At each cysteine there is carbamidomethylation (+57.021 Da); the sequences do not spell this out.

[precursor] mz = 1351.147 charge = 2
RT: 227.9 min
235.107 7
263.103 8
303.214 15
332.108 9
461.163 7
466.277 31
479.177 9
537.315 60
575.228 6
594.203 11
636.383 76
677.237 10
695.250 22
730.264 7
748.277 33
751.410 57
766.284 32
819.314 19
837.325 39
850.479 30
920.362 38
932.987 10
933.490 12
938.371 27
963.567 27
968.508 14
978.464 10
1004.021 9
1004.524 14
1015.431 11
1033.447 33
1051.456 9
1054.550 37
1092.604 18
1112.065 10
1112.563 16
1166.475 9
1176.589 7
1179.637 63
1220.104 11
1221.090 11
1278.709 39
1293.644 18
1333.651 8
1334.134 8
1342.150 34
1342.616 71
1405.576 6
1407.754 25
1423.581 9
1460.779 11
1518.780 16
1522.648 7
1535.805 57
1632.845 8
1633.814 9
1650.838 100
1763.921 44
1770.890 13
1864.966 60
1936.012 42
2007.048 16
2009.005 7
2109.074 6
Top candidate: DFSEDTAATIDQEVSELVDVAYKR
Probability: 99%
Alternatives: n/a
Modified residues: none; Elemental formula: C116H181N29O45; Theoretical neutral mass: 2700.2766 Da; Observed mass: 2700.279 Da; Order not fixed by the main ion series: K23-R24
Peaks accounted for:
235.107 7 a2
263.103 8 b2
303.214 15 y2
332.108 9 int SED
461.163 7 b4-H2O
466.277 31 y3
479.177 9 b4
537.315 60 y4
575.228 6 unassigned
594.203 11 b5
636.383 76 y5
677.237 10 b6-H2O
695.250 22 b6
730.264 7 unassigned
748.277 33 b7-H2O
751.410 57 y6
766.284 32 b7
819.314 19 b8-H2O
837.325 39 b8
850.479 30 y7
920.362 38 b9-H2O
932.987 10 y16(2+)
933.490 12 y16(2+) iso1
938.371 27 b9
963.567 27 y8
968.508 14 y17(2+)
978.464 10 unassigned
1004.021 9 y18(2+)
1004.524 14 y18(2+) iso1
1015.431 11 unassigned
1033.447 33 b10-H2O
1051.456 9 b10
1054.550 37 y19(2+)
1092.604 18 y9
1112.065 10 y20(2+)
1112.563 16 y20(2+) iso1
1166.475 9 b11
1176.589 7 y21(2+)
1179.637 63 y10
1220.104 11 y22(2+)
1221.090 11 unassigned
1278.709 39 y11
1293.644 18 y23(2+)
1333.651 8 unassigned
1334.134 8 unassigned
1342.150 34 prec-H2O(2+)
1342.616 71 prec-NH3(2+)
1405.576 6 b13-H2O
1407.754 25 y12
1423.581 9 b13
1460.779 11 unassigned
1518.780 16 y13-NH3
1522.648 7 b14
1535.805 57 y13
1632.845 8 y14-H2O
1633.814 9 y14-NH3
1650.838 100 y14
1763.921 44 y15
1770.890 13 unassigned
1864.966 60 y16
1936.012 42 y17
2007.048 16 y18
2009.005 7 unassigned
2109.074 6 unassigned

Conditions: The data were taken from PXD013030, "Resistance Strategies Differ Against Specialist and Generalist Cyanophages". Sample details: organism: Synechococcus; treatment: cyanophage infection. Enzymatic digestion was performed using trypsin. Fragmentation by HCD; spectra measured on Q Exactive.